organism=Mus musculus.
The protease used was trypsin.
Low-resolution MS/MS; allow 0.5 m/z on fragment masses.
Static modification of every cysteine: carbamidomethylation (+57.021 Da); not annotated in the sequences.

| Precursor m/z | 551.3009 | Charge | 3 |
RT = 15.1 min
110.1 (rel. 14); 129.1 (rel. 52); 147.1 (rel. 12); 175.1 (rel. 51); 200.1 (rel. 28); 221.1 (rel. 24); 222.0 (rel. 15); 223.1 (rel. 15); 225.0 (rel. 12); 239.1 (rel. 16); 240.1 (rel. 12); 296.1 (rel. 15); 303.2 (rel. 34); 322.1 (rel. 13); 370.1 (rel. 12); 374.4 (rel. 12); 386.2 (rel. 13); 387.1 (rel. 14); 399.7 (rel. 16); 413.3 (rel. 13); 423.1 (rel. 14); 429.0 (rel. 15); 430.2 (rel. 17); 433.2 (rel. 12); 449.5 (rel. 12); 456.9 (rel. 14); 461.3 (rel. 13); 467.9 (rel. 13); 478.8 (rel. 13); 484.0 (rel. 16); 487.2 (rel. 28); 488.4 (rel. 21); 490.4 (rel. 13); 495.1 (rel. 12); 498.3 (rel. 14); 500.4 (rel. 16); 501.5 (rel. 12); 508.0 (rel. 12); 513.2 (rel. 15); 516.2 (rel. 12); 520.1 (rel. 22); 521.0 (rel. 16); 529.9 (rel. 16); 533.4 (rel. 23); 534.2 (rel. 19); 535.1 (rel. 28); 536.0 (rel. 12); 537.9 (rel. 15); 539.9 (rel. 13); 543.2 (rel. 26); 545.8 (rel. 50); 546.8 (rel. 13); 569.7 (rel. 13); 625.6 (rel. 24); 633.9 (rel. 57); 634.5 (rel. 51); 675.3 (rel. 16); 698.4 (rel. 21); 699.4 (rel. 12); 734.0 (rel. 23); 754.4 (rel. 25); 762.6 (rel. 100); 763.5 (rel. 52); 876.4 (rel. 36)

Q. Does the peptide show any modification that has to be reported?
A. Nope.

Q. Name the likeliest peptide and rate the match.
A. KGAEPASTRPAPGEKR (very strong)

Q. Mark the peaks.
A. 762.6: y15^2 | 633.9: y12^2 | 129.1: b3^2 | 175.1: y1 | 303.2: y2 | 754.4: y7 | 734.0: y14^2 | 698.4: y13^2 | 675.3: b14^2 | 239.1: b3-H2O | 498.3: b10^2 | 386.2: b4

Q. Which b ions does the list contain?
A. b3, b4, b10 and b14.